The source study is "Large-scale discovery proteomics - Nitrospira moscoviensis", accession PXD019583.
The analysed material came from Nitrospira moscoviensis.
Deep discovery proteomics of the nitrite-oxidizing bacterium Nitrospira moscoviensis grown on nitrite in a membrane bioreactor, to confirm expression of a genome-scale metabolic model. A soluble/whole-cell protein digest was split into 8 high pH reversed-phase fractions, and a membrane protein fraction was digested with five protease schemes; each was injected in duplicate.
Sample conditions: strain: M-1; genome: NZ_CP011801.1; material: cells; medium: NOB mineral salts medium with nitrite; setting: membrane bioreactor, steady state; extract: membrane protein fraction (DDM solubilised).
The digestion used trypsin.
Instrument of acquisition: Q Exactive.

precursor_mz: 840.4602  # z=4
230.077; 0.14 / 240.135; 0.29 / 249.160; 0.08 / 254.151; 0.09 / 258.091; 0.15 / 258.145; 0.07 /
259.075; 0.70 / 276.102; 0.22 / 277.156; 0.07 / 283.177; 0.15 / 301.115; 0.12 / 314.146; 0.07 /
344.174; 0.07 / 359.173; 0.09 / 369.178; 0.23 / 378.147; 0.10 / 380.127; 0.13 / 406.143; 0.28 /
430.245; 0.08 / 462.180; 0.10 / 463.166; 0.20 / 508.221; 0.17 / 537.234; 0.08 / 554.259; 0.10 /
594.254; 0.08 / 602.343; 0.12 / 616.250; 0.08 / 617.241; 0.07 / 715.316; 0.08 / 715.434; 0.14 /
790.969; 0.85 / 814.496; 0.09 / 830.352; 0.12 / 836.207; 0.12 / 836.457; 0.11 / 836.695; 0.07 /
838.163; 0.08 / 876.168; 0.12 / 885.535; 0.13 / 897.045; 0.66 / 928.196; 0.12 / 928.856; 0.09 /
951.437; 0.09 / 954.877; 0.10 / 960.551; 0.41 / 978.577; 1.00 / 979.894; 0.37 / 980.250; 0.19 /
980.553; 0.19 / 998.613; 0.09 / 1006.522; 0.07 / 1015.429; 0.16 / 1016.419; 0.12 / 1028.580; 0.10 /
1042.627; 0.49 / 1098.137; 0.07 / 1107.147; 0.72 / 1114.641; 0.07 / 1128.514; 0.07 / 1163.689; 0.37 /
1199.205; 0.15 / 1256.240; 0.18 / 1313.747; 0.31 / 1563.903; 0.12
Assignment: QM(+15.99)FGPGVDNAIEKYLVPSRELLAVLQLWR (0.99)
Monoisotopic mass: 3357.7908 Da
Matched intensity: 82%
Bond coverage: 17 of 28
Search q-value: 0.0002
Explained peaks:
230.077; 0.14 DN internal / 240.135; 0.29 EK-H2O internal / 249.160; 0.08 YL-CO internal / 254.151; 0.09 PGV internal / 258.091; 0.15 b(2)-H2O / 258.145; 0.07 EK internal /
259.075; 0.70 b(2)-NH3 / 276.102; 0.22 b(2) / 277.156; 0.07 YL internal / 283.177; 0.15 n/a / 301.115; 0.12 DNA internal / 314.146; 0.07 n/a /
344.174; 0.07 y(2)-NH3 / 359.173; 0.09 b(3)-CH4SO / 369.178; 0.23 PGVD internal / 378.147; 0.10 n/a / 380.127; 0.13 n/a / 406.143; 0.28 b(3)-NH3 /
430.245; 0.08 n/a / 462.180; 0.10 b(4)-H2O / 463.166; 0.20 b(4)-NH3 / 508.221; 0.17 n/a / 537.234; 0.08 n/a / 554.259; 0.10 PGVDNA internal /
594.254; 0.08 n/a / 602.343; 0.12 y(4) / 616.250; 0.08 b(6)-H2O / 617.241; 0.07 b(6)-NH3 / 715.316; 0.08 b(7)-H2O / 715.434; 0.14 y(5) /
790.969; 0.85 y(13)^2 / 814.496; 0.09 y(6) / 830.352; 0.12 b(8)-H2O / 836.207; 0.12 prec-NH3^4 / 836.457; 0.11 prec-NH3^4+i / 836.695; 0.07 n/a /
838.163; 0.08 n/a / 876.168; 0.12 y(22)^3 / 885.535; 0.13 y(7) / 897.045; 0.66 y(15)^2 / 928.196; 0.12 y(24)^3 / 928.856; 0.09 n/a /
951.437; 0.09 n/a / 954.877; 0.10 n/a / 960.551; 0.41 y(25)^3 / 978.577; 1.00 y(16)^2 / 979.894; 0.37 n/a / 980.250; 0.19 n/a /
980.553; 0.19 n/a / 998.613; 0.09 y(8) / 1006.522; 0.07 n/a / 1015.429; 0.16 b(10)-H2O / 1016.419; 0.12 b(10)-NH3 / 1028.580; 0.10 y(27)^3 /
1042.627; 0.49 y(17)^2 / 1098.137; 0.07 y(18)-H2O^2 / 1107.147; 0.72 y(18)^2 / 1114.641; 0.07 n/a / 1128.514; 0.07 b(11)-H2O / 1163.689; 0.37 y(19)^2 /
1199.205; 0.15 y(20)^2 / 1256.240; 0.18 y(21)^2 / 1313.747; 0.31 y(22)^2 / 1563.903; 0.12 y(13)-NH3